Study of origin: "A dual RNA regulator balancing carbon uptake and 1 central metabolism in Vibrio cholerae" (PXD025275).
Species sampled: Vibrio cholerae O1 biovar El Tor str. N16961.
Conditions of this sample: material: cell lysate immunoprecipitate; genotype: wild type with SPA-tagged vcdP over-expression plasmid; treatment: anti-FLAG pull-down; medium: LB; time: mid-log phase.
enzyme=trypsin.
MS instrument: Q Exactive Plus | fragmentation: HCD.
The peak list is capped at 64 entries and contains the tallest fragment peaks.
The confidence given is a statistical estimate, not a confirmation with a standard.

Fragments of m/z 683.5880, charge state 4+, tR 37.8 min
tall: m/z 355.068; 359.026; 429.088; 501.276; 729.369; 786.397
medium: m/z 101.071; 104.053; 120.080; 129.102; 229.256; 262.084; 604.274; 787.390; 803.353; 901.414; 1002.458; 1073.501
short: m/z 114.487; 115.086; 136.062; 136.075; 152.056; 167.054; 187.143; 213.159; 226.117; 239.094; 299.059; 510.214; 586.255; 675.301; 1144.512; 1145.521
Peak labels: 501.276: y4 | 729.369: y6 | 786.397: y7 | 901.414: y8 | 1002.458: y9 | 1073.501: y10 | 262.084: b2 | 604.274: b6 | 675.301: b7 | 586.255: b6-H2O | 213.159: internal LV | 226.117: internal PQ | 101.071: imm Q | 104.053: imm M
Candidate sequences:
#1 NM(+15.99)ITGAAQMDGGILVVAATDGPMPQTR 0.90
Modifications: oxidation on M2 | Calculated mass: 2730.3139 Da | Share of listed intensity explained: 46% | Bond coverage: 9 of 26 | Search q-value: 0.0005 | Source protein: Elongation factor Tu-B (tufB, Q9KUZ6) | Residues: 91-117 | Taxon: Vibrio cholerae | Neutral mass: 2730.323 Da